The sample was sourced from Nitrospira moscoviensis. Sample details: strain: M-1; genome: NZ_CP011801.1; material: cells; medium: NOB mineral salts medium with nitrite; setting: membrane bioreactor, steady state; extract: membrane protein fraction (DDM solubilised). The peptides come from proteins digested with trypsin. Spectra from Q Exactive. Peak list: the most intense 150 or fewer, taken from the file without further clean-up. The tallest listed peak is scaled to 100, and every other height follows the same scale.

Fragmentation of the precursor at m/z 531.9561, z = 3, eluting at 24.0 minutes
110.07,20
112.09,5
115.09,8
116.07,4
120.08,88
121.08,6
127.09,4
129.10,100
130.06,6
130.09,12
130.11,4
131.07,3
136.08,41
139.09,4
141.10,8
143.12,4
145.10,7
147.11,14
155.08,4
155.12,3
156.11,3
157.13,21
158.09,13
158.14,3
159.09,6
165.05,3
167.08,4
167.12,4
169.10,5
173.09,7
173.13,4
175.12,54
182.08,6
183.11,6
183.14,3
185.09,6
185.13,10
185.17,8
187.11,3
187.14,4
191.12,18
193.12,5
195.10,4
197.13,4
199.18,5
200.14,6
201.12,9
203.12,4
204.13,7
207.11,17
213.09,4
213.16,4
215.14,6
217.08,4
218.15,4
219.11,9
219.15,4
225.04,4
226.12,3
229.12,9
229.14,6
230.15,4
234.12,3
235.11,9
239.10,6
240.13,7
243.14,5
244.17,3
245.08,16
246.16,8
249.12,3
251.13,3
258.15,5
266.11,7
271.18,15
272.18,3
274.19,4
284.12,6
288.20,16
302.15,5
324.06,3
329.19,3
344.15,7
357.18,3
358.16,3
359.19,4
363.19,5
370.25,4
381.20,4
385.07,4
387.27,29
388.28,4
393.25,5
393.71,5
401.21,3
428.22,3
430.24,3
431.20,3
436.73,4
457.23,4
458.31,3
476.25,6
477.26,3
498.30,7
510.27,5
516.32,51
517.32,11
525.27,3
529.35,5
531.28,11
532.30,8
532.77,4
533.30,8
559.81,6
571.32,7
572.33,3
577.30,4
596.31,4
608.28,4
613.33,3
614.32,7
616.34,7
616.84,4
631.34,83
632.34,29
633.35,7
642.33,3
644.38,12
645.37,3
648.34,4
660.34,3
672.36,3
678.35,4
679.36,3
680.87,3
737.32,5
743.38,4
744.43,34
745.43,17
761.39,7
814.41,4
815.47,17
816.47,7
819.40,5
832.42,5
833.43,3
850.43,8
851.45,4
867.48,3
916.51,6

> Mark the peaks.
F immonium	120.08
y5	631.34
y1	175.12
y4	516.32
y6	744.43
y5 iso1	632.34
y3	387.27
int AL-CO	157.13
a2	191.12
y6 iso1	745.43
y7	815.47
int DE	245.08
y2	288.20
y2-NH3	271.18
y1-NH3	158.09
y4 iso1	517.32
int AL	185.13
int LD	229.12
b2	219.11
int LD-CO	201.12
b8	850.43
int VL-CO	185.17
b7-H2O	761.39
int DEV	344.15
int TA	173.09
y4-H2O	498.30
y5 iso2	633.35
y5-NH3	614.32
y7 iso1	816.47
int TA-CO	145.10
int KE-H2O	240.13
y10++	559.81
int AK	200.14
b4	476.25
y8	916.51
F immonium iso1	121.08
int KE	258.15
R-NH3 immonium	112.09
b8-H2O	832.42
y3 iso1	388.28
int VL	213.16
int DE-CO	217.08
y3-NH3	370.25
b5	577.30
int TA-H2O	155.08
b7-H2O++	381.20
int LDEV	457.23
b6	678.35
int KE-CO	230.15
int AL-CO iso1	158.14
b4 iso1	477.26
y5-H2O	613.33
b6-H2O	660.34
int LDE	358.16
b8-H2O iso1	833.43
b6 iso1	679.36

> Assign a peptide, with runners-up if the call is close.
FAKETTTALDEVLR
Probability correct: 0.99